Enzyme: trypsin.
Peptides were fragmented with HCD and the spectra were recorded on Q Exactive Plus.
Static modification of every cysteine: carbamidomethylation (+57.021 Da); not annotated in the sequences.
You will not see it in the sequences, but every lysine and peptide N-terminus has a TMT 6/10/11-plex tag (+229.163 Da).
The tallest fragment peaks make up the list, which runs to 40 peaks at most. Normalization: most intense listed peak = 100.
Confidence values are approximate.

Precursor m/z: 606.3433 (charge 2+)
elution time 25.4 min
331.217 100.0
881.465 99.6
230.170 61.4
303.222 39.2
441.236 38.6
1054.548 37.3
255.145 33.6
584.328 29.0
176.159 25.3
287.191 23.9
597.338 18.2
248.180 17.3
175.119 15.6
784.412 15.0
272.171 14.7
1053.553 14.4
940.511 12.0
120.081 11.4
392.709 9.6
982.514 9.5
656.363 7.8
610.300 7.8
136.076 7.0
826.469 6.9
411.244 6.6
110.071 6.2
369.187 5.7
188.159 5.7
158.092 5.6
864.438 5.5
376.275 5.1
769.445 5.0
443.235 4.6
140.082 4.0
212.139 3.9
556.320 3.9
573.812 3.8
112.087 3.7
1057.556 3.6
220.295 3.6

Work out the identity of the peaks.
immonium R-17 at 112.087, y1-17 at 158.092, y1 at 175.119, cleaved tag at 230.170, y2-17 at 255.145, y2 at 272.171, a1 at 303.222, b1 at 331.217, y3-17 at 369.187, y7^2+ at 392.709, y8^2+ at 441.236, y4 at 443.235, y5 at 556.320, precursor-18^2+ at 597.338, PPMLGN internal at 610.300, b4 at 656.363, b5 at 769.445, y7 at 784.412, b6 at 826.469, y8-17 at 864.438, y8 at 881.465, b7 at 940.511

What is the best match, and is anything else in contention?
TPPMLGNPR (prob. 0.99)

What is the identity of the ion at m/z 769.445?
The ion b5 accounts for m/z 769.445: the first 5 residues (TPPML), charge 1+.

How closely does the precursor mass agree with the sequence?
Compared with the calculated m/z (606.3420), the error amounts to +2.1 ppm.